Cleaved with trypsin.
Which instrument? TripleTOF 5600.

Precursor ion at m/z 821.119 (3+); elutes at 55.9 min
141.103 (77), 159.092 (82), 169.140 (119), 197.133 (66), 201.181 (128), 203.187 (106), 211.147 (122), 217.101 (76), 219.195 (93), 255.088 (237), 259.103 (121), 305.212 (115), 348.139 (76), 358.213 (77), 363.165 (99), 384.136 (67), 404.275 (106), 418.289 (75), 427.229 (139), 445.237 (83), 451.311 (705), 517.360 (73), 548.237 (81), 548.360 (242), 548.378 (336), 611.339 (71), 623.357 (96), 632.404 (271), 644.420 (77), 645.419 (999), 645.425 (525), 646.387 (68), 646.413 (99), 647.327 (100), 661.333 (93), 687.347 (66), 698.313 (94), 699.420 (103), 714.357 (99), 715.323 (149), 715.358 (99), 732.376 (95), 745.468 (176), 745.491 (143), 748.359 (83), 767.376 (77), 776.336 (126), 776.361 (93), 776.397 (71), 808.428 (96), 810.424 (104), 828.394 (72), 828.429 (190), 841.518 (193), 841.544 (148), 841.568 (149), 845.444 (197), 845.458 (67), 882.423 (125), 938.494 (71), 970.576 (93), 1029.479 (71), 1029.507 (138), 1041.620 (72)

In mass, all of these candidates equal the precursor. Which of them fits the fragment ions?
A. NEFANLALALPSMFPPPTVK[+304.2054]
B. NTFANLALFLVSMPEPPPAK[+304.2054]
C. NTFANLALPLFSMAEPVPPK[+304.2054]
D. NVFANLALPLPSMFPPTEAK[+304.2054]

C, i.e. NTFANLALPLFSMAEPVPPK[+304.2054].

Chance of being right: 0.99
Assignments: {"y1": 451.311, "y2": 548.378, "y3": 645.425, "y5": 841.544, "y6": 970.576, "y7": 1041.620, "b3": 363.165, "b5": 548.237, "b6": 661.333, "b7": 732.376, "b8": 845.458, "b7-H2O": 714.357, "b8-NH3": 828.429, "int(PLF)": 358.213, "tag ion": 305.212}